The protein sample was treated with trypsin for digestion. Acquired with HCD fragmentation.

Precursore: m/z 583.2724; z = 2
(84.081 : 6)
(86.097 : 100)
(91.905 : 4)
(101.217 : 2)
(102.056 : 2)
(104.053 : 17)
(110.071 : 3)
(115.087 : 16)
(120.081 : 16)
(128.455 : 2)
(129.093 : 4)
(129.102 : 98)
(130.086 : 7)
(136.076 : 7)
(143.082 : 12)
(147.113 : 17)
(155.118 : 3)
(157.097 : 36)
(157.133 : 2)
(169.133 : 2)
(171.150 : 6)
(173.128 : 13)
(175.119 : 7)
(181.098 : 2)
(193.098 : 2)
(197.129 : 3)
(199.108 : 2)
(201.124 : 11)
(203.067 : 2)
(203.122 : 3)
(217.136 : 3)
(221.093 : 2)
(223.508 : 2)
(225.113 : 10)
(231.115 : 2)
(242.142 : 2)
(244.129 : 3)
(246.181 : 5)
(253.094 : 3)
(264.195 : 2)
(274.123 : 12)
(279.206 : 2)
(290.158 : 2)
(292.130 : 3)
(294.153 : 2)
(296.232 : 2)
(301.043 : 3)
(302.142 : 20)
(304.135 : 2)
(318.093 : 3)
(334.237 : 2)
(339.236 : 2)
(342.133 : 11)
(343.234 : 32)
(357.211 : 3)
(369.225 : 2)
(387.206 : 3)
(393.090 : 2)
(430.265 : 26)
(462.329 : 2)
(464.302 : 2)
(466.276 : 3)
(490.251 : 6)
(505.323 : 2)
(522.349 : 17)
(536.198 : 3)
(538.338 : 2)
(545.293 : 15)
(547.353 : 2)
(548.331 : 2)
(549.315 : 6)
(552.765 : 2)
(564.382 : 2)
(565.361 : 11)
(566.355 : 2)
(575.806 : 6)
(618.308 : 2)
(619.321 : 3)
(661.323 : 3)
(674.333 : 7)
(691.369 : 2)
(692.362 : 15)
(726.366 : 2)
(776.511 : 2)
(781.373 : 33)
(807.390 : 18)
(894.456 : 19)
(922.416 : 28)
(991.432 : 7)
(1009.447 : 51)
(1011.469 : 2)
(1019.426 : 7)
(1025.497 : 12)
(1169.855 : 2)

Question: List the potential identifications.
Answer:
1) [Carbamyl]-LSDDFDSPVK: 0.99

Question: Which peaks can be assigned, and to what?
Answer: 84.08 imm(K-NH3); 86.10 imm(L/I); 120.08 imm(F); 129.10 a1+; 130.09 y1-NH3+; 147.11 y1+; 157.10 b1+; 169.13 internal-PV-CO; 197.13 internal-PV; 203.07 internal-SD; 244.13 b2+; 246.18 y2+; 318.09 internal-SDD; 343.23 y3+; 430.27 y4+; 545.29 y5+; 692.36 y6+; 807.39 y7+; 922.42 y8+; 991.43 y9-H2O+; 1009.45 y9+; 1019.43 b9+

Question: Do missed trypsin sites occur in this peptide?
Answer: The peptide contains none.

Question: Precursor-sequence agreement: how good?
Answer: Computed m/z 583.2722, giving +0.3 ppm error.

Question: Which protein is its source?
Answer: Remodeling and spacing factor 1 (RSF1, Q96T23), residues 391 to 400.